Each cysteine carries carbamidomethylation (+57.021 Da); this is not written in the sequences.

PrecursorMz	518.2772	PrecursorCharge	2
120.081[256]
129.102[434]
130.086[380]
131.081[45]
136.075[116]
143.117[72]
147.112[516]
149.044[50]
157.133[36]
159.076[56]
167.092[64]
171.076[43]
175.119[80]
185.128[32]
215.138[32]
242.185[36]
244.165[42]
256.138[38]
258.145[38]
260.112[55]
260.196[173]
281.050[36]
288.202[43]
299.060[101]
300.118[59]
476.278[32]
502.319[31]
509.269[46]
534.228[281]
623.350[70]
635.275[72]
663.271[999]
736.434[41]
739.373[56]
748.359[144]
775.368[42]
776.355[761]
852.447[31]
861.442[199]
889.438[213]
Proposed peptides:
* [+27.9949]-ARYDEIIK, likely, 75%
Neutral mass: 1034.540 Da
Peak assignments: 129.102 [y1-H2O], 130.086 [y1-NH3], 136.075 [Imm-Y], 147.112 [y1], 242.185 [y2-H2O], 256.138 [b2], 260.196 [y2], 502.319 [y4], 509.269 [p-H2O²⁺], 534.228 [b4], 635.275 [a5], 663.271 [b5], 748.359 [a6], 776.355 [b6], 861.442 [a7], 889.438 [b7]

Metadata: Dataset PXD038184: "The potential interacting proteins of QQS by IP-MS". organism=Arabidopsis thaliana. Sample details: material: anthers; time: flower stage 12-15; extract: immunoprecipitate. Digestion: trypsin. Setup: LTQ, HCD.